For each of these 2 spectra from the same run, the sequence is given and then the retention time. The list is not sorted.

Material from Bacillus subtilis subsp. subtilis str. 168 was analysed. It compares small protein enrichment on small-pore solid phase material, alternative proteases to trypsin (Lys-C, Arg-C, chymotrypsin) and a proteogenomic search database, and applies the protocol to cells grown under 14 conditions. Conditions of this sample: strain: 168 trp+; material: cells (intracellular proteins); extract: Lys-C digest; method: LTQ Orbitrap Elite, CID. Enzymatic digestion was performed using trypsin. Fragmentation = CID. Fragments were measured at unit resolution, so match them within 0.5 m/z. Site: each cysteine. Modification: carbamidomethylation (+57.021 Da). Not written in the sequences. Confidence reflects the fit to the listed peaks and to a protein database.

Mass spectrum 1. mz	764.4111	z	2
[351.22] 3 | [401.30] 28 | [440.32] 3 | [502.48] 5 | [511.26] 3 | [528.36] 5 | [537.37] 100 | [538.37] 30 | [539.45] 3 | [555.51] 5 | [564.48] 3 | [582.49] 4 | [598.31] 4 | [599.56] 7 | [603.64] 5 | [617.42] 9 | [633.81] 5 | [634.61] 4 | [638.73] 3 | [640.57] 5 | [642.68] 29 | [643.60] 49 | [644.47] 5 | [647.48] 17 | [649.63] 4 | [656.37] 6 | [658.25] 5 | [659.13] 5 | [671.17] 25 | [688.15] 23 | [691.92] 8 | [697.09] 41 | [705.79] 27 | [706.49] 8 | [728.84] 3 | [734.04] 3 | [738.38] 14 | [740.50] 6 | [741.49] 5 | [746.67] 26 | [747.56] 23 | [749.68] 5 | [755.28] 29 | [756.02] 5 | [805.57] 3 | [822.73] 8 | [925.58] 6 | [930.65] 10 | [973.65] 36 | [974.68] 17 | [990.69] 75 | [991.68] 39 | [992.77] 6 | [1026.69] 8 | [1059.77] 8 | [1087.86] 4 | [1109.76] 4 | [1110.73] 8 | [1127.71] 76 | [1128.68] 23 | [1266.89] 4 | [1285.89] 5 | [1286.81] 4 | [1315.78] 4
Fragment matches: 401.30: y4; 502.48: y5 +T; 603.64: y6 +T; 930.65: y9 +GNR; 1059.77: y10 +E; 1315.78: y13 +ANA; 598.31: b6; 925.58: b9 +GNR; 1026.69: b10 +T; 1127.71: b11 +T; 1109.76: b11-H2O; 1110.73: b11-NH3; 755.28: parent-H2O^2; 1128.68: b11 isotope
Best match: VIANAEGNRTTPSVV - high
Recorded at 22.7 min

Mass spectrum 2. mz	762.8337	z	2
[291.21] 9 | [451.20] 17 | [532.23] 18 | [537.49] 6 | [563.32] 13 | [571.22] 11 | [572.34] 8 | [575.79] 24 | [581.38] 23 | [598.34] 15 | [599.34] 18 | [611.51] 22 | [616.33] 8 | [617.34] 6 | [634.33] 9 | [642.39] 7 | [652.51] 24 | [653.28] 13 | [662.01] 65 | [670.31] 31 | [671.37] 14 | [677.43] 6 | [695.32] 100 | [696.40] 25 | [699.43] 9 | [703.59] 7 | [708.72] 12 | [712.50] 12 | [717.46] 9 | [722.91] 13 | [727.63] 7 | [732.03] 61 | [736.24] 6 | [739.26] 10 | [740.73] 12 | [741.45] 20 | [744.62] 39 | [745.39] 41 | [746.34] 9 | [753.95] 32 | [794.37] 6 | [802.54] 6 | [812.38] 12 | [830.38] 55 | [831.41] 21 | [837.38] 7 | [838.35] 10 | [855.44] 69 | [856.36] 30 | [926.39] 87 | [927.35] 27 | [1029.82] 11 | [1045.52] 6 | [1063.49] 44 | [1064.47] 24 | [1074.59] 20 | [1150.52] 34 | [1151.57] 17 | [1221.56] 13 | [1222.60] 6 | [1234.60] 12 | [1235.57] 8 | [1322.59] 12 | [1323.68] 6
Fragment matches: 291.21: y3 +SGK; 451.20: y4 +C; 598.34: y5 +F; 695.32: y6 +P; 855.44: y7 +C; 926.39: y8 +A; 1063.49: y9 +H; 532.23: y9^2; 1150.52: y10 +S; 575.79: y10^2; 1221.56: y11 +A; 611.51: y11^2; 1322.59: y12 +T; 662.01: y12^2; 712.50: y13^2 +T; 599.34: b6; 670.31: b7 +A; 830.38: b8 +C; 1074.59: b10 +PF; 1234.60: b11 +C; 677.43: y6-H2O; 837.38: y7-H2O; 838.35: y7-NH3; 1045.52: y9-H2O; 581.38: b6-H2O; 812.38: b8-H2O; 571.22: a6; 642.39: a7; 753.95: parent-H2O^2; 671.37: b7 isotope; 696.40: y6 isotope; 831.41: b8 isotope; 856.36: y7 isotope; 1064.47: y9 isotope; 1151.57: y10 isotope; 1222.60: y11 isotope; 1235.57: b11 isotope; 1323.68: y12 isotope
Best match: TTTASHACPFCSGK - high
Recorded at 11.8 min